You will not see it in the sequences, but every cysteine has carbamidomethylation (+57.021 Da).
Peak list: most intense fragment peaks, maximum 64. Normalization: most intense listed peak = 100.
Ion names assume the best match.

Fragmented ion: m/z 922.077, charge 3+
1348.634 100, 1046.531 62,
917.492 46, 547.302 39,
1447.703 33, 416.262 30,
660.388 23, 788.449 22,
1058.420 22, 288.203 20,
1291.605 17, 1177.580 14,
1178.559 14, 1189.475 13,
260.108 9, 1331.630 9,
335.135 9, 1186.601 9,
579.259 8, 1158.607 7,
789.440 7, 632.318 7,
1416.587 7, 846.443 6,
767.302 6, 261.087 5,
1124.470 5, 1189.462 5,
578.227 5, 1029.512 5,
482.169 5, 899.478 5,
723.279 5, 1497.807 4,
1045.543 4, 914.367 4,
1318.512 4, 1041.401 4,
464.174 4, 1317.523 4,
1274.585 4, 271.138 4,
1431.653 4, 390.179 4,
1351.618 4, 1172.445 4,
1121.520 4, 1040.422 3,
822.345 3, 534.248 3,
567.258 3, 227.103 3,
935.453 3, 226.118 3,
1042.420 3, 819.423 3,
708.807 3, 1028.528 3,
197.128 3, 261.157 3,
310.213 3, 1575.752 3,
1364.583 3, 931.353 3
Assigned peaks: y2 at 288.203, y3 at 416.262, y4 at 547.302, y5 at 660.388, y6 at 788.449, y7 at 917.492, y8 at 1046.531, y9 at 1177.580, y10 at 1291.605, y11 at 1348.634, y12 at 1447.703, y13 at 1575.752, b3 at 335.135, b5 at 579.259, b8 at 914.367, b9 at 1042.420, b10 at 1189.462, b11 at 1317.523, b12 at 1416.587, y7-H2O at 899.478, y8-H2O at 1028.528, y8-NH3 at 1029.512, y10-NH3 at 1274.585, b10-NH3 at 1172.445, int. MQ at 260.108, int. VGN at 271.138, int. N(deam)GYQ at 464.174
Proposed peptide: YGNMLN(deam)GYQM(ox)QVGNMEEQLMQLR
P(correct): 0.50
Also possible: YGNM(ox)LNGYQ(deam)MQVGNMEEQLMQLR, probability 0.50
Positional isomers that this scan does not fully resolve.
Source protein: Keratin 91 (krt91, Q6DHB6); Protein positions: 354-376; Species: Danio rerio; Observed mass: 2763.209 Da

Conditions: The sample originates from Danio rerio. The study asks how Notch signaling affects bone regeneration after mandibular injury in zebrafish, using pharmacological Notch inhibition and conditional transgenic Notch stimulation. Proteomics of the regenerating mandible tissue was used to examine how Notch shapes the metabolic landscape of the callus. The protease used was trypsin. These spectra were measured on Q Exactive HF. These are deconvoluted peaks, so an ion of higher charge, the precursor included, can appear at its 1+ m/z.